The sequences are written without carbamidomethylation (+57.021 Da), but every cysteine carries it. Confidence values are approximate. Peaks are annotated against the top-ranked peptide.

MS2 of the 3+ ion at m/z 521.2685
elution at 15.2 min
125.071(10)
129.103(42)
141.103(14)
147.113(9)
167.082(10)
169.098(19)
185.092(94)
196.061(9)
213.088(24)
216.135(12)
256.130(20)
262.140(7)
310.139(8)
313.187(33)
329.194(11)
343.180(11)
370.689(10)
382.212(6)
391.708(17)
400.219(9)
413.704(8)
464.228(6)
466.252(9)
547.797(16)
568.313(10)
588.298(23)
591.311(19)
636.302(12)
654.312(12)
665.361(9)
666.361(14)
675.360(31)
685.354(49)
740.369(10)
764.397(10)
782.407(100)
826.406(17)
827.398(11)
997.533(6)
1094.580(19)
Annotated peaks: y1-H2O (129.103) | PA-CO internal (141.103) | y1 (147.113) | PA internal (169.098) | a2 (185.092) | b2 (213.088) | SK internal (216.135) | PAS internal (256.130) | y2 (262.140) | b3 (310.139) | PSK internal (313.187) | y7^2 (343.180) | y8^2 (391.708) | SPSK internal (400.219) | y11^2 (547.797) | PASPSK internal (568.313) | y6 (588.298) | y12^2 (591.311) | y14-H2O^2 (666.361) | y14^2 (675.360) | y7 (685.354) | y8-H2O (764.397) | y8 (782.407) | y10 (997.533) | y11 (1094.580)
Putative IDs:
* DPPASPSKPPPTGADK, 0.99
Chemical formula: C68H108N18O24 | Monoisotopic mass: 1560.7784 Da | Mass error: +3.4 ppm | Bonds covered: 10 of 15 | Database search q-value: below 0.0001 | Protein: ATP synthase mitochondrial F1 complex assembly factor 1 (FUG_LOCUS472494, A0A2H3GNX0) | Organism: Gibberella zeae | Order not shown by the fragments: D1-P2, S7-K8, P11-A14

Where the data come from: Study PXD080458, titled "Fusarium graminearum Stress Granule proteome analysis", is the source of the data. Organism of origin: Fusarium graminearum. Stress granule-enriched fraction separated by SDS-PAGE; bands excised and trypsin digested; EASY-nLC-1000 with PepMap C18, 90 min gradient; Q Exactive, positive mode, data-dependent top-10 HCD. Conditions of this sample: extract: stress granule-enriched fraction. The proteins were cleaved with trypsin. Measured on Q Exactive.